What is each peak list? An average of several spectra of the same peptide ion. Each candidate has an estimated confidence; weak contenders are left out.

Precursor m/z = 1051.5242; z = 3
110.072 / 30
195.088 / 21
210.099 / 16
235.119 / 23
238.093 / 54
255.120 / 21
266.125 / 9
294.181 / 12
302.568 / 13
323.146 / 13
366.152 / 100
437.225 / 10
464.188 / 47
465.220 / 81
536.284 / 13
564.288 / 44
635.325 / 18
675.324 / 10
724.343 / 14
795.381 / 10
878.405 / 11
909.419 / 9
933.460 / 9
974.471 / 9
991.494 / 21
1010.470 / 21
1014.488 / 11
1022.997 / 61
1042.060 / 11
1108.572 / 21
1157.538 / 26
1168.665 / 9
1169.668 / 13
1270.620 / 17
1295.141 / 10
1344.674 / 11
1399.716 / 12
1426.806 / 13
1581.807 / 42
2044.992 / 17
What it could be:
#1 (+43.01)-GHQVVASSSLVPHNDPTLLFTNAGMNQFK (confident, 99%)
Mods: carbamylation on the N-terminus
Calculated monoisotopic mass: 3151.5509 Da
Species: Escherichia coli
Order taken from the database: G1-H2, S7-V11, H13-D15, P16-L18, G24-M25, N26-Q27, F28-K29
Marked peaks: 294.181 y2 +FK; 536.284 y4 +NQ; 724.343 y6 +GM; 795.381 y7 +A; 909.419 y8 +N; 1010.470 y9 +T; 1157.538 y10 +F; 1270.620 y11 +L; 1581.807 y14 +PTL; 974.471 y17++ +HND; 2044.992 y18 +P; 1022.997 y18++; 1295.141 y24++; 1344.674 y25++ +V; 238.093 b2 +(+43.01)-GH; 366.152 b3 +Q; 465.220 b4 +V; 564.288 b5 +V; 635.325 b6 +A; 1108.572 b11; 1014.488 y18-NH3++; 878.405 b9-H2O; 991.494 b10-H2O; 933.460 b18-NH3++; 210.099 a2; 437.225 a4; 235.119 int PH; 266.125 int HQ; 464.188 int PHND; 110.072 immonium H

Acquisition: The sample was obtained from Escherichia coli. How were the ions fragmented? By HCD.